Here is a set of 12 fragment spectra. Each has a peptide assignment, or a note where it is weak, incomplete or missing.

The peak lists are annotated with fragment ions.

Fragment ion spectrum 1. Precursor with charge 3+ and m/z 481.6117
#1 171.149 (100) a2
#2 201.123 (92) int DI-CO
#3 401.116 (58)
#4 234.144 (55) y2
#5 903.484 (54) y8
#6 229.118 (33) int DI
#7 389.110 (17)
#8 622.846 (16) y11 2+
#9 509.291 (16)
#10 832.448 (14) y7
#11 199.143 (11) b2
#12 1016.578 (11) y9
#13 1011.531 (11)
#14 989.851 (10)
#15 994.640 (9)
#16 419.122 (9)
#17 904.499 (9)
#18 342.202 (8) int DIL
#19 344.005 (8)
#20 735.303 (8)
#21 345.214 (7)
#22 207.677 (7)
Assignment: VVDILADVLRN[Deamidated]SK, 90%
Molecular formula: C63H111N17O21
Share of listed intensity explained: 70%
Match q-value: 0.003
Source protein: Cytochrome b-c1 complex subunit 1, mitochondrial (ucr-1, P98080)

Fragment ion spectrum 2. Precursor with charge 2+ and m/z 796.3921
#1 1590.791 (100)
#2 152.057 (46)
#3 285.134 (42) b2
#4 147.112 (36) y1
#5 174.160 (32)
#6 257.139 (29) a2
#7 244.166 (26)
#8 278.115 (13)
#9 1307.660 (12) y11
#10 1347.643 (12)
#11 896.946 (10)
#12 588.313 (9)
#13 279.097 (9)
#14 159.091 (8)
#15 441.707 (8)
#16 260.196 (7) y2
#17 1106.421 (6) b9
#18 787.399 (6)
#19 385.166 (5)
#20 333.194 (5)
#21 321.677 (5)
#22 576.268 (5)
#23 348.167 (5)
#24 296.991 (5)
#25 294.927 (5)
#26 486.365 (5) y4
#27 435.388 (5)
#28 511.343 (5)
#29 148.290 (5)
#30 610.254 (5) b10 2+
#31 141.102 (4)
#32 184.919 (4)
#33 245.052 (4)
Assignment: HFN[Deamidated]GMPEYELLIK, 50%

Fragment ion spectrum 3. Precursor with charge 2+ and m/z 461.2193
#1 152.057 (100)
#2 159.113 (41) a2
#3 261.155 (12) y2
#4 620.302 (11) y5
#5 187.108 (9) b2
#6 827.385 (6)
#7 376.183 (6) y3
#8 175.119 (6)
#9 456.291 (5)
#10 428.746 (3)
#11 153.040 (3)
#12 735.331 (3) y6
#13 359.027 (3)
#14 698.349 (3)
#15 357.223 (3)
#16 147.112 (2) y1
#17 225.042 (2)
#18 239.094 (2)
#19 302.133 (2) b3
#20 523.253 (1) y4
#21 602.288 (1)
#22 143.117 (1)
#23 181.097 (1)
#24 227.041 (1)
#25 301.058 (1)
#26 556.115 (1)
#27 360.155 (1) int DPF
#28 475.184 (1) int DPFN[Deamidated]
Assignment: SVDPFN[Deamidated]NK, 95%
Molecular formula: C40H60N10O15
Share of listed intensity explained: 38%
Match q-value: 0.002
Source protein: DUF1014-domain-containing protein (CELE_Y41D4B.11, Q95Y11)

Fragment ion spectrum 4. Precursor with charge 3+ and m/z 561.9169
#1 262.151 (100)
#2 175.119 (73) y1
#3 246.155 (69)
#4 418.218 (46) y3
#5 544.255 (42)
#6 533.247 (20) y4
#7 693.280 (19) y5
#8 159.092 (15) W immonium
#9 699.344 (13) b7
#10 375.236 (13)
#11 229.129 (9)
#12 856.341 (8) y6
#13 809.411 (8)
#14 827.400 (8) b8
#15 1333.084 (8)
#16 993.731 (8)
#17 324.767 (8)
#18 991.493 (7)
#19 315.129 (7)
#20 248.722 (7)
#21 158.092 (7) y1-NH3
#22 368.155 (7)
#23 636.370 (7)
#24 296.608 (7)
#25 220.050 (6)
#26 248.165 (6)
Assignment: DGGIRAEQYC[Carbamidomethyl]DGWR picked at isotope +1, 90%
Molecular formula: C70H103N23O24S
Share of listed intensity explained: 40%
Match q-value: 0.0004

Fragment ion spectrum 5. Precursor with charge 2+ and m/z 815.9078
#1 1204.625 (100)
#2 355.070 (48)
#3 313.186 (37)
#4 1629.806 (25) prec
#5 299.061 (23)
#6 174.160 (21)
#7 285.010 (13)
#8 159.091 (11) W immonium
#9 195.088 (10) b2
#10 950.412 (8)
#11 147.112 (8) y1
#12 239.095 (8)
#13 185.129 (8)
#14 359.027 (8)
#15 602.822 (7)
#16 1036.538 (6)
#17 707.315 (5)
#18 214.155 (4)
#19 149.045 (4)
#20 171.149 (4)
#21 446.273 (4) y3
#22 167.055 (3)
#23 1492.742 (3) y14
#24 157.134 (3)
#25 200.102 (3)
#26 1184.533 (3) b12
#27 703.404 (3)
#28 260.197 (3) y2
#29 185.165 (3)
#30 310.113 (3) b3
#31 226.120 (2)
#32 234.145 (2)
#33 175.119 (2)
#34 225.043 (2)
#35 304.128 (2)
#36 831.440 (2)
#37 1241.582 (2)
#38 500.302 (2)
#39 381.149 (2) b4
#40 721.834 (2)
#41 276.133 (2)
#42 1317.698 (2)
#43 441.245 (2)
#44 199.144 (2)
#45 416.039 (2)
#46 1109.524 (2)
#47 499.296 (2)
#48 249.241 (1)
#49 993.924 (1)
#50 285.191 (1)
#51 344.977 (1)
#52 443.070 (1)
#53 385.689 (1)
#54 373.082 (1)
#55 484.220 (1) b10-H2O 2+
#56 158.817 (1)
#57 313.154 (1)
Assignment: HGDATAMSTLAQWLK picked at isotope +1, 80%

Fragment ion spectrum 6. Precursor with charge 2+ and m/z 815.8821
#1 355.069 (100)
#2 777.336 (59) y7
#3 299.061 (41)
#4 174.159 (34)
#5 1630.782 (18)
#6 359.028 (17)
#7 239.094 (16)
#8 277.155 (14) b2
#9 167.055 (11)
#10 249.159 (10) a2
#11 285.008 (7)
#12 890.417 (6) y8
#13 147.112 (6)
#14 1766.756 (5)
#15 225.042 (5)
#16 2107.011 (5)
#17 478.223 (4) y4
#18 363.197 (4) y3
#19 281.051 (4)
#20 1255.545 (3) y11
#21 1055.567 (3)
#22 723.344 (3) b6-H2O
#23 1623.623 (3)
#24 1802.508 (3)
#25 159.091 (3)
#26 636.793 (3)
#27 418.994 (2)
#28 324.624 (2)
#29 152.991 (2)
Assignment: LYVDSYIPSN[Deamidated]DTSR, 85%
Molecular formula: C71H107N17O27
Share of listed intensity explained: 26%
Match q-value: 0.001
Source protein: phosphoglucomutase (alpha-D-glucose-1,6-bisphosphate-dependent) (pgm-1, Q21742)

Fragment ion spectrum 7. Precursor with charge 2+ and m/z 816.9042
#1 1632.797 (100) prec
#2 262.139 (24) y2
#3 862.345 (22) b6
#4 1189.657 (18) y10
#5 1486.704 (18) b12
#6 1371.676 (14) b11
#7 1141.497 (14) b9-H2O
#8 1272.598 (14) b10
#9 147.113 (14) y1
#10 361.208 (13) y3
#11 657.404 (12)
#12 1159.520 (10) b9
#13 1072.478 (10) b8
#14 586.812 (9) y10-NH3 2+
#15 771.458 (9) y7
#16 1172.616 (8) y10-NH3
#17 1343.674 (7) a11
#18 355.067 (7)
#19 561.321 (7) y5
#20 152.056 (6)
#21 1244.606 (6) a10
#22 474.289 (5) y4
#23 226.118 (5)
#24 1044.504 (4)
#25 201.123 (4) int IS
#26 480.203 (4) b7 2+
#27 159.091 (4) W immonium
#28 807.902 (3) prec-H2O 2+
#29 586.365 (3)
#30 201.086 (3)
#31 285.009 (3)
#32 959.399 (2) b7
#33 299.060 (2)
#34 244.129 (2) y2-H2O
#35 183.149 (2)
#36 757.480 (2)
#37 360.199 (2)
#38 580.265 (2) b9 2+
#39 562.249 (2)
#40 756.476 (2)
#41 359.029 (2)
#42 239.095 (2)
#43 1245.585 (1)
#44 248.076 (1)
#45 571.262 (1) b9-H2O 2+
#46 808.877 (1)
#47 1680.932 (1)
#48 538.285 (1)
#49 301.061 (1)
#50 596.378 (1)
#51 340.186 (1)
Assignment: [Formyl]-NWDFRDPISLVDK, 85%
Molecular formula: C74H109N19O23
Share of listed intensity explained: 84%
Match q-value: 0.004
Source protein: Serine/threonine-protein phosphatase Pgam5, mitochondrial (pgam-5, Q09422)

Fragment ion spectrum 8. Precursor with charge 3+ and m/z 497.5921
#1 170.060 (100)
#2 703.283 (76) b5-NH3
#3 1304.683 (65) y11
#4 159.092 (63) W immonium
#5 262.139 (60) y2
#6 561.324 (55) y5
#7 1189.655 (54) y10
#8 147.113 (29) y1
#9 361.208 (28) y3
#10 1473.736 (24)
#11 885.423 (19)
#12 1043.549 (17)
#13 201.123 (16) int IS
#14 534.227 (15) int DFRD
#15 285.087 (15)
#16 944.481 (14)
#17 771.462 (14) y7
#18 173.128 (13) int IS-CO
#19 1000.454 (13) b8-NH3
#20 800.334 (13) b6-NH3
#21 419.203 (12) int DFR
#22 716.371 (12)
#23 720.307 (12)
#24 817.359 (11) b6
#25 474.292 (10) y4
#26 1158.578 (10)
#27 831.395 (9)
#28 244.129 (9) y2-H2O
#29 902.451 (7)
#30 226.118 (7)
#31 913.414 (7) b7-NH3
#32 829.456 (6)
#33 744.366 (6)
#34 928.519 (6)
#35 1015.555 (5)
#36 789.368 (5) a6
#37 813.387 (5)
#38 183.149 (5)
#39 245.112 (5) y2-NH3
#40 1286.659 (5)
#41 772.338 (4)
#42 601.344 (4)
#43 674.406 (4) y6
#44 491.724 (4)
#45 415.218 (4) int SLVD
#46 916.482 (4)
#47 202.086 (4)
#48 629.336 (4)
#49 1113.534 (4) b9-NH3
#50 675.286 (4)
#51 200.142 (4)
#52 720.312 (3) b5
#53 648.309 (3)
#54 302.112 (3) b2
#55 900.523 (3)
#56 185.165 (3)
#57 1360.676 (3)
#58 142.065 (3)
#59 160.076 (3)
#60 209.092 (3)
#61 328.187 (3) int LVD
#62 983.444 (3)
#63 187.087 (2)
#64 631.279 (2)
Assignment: WDFRDPISLVDK, 99%
Molecular formula: C69H103N17O20
Share of listed intensity explained: 63%
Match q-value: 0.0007
Source protein: Serine/threonine-protein phosphatase Pgam5, mitochondrial (pgam-5, Q09422)

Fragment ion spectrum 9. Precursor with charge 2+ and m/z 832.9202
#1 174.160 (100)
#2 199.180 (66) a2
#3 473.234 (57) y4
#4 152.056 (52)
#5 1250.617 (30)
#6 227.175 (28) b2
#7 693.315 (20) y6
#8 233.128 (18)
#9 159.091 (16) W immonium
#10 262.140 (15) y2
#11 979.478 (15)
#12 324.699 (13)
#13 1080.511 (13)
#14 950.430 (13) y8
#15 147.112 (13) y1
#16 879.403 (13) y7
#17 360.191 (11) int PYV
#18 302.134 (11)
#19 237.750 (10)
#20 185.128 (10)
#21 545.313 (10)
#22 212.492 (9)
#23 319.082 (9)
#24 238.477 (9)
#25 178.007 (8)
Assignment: IIEPYVAWGYPNN[Deamidated]K, 95%
Molecular formula: C80H113N17O22
Share of listed intensity explained: 44%
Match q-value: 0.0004
Source protein: Large ribosomal subunit protein uL30 (rpl-7, O01802)

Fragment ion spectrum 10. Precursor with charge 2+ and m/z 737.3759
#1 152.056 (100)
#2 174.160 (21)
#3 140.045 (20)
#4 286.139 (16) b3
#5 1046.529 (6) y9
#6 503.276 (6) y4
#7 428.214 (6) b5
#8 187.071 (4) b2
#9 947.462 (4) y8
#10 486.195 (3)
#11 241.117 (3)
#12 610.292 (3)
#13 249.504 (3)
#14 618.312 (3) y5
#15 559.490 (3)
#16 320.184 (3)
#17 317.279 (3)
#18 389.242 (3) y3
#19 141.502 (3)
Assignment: DAVAAVESLN[Deamidated]NIEK, 85%; DAVAAVESLNN[Deamidated]IEK, 15%
Too few site-determining ions to place the modification firmly.
Molecular formula: C62H104N16O25
Share of listed intensity explained: 23%
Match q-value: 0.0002
Source protein: PCI domain-containing protein (rpn-5, Q19324)

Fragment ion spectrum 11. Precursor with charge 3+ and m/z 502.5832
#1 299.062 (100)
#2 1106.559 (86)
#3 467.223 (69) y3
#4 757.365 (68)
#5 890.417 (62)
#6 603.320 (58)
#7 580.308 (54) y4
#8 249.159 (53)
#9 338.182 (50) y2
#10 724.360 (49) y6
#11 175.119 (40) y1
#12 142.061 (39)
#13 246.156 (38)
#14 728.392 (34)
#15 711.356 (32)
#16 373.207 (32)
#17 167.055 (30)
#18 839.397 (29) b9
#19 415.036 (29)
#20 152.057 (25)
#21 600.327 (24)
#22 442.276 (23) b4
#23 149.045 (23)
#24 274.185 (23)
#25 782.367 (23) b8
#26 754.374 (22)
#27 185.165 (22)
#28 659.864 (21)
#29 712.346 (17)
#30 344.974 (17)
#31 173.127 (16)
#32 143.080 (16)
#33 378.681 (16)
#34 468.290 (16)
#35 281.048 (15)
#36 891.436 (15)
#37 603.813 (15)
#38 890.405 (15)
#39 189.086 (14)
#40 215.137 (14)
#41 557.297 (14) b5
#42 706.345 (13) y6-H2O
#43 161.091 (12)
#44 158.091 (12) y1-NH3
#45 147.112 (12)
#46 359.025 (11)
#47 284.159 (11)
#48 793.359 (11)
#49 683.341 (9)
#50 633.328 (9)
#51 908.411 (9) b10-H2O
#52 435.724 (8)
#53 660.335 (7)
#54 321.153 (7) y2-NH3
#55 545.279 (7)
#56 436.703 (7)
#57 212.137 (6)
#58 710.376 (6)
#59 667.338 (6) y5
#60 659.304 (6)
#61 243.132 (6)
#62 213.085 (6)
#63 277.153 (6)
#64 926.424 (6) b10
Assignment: RVSVDD[Dehydrated]GAGSIEYR, 80%; RVSVD[Dehydrated]DGAGSIEYR, 5%
Too few site-determining ions to place the modification firmly.
Source protein: rRNA 2'-O-methyltransferase fibrillarin (fib-1, Q22053)

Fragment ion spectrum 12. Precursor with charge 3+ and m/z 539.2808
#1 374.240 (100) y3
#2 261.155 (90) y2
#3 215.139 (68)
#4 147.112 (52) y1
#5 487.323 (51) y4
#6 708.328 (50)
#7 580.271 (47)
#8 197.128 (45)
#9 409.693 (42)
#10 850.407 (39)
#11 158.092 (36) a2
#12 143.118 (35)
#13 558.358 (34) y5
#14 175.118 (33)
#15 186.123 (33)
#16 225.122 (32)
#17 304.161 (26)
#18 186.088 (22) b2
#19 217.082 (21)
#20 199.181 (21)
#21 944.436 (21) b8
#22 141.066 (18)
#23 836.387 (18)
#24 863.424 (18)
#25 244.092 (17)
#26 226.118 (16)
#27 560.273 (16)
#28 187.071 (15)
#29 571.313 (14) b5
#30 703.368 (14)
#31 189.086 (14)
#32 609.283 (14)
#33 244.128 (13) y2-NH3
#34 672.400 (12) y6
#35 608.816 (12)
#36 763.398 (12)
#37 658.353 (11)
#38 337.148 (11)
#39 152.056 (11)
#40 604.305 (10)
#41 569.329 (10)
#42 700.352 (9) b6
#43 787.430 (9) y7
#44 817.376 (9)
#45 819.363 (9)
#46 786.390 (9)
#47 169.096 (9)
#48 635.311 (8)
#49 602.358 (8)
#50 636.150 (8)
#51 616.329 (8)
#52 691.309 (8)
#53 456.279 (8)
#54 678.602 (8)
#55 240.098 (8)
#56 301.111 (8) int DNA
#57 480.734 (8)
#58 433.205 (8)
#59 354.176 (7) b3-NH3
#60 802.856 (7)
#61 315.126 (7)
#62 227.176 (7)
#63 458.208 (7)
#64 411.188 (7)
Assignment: NAK[Carbamidomethyl]LSEEDNAILNK, 70%

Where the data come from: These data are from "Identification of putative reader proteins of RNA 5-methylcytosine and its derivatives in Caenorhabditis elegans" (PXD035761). organism=Caenorhabditis elegans. Whole-worm lysate pulldown with biotinylated modified RNA baits; TCEP reduction, iodoacetamide alkylation, Lys-C/trypsin digestion, C18 desalting; nano RP-LC (50 cm EASY-Spray C18, 4 h gradient) on Q Exactive, DDA top-15 HCD; MaxQuant, iBAQ. Proteins were cut into peptides with trypsin. Acquisition was done on Q Exactive. These are deconvoluted peaks, so an ion of higher charge, the precursor included, can appear at its 1+ m/z.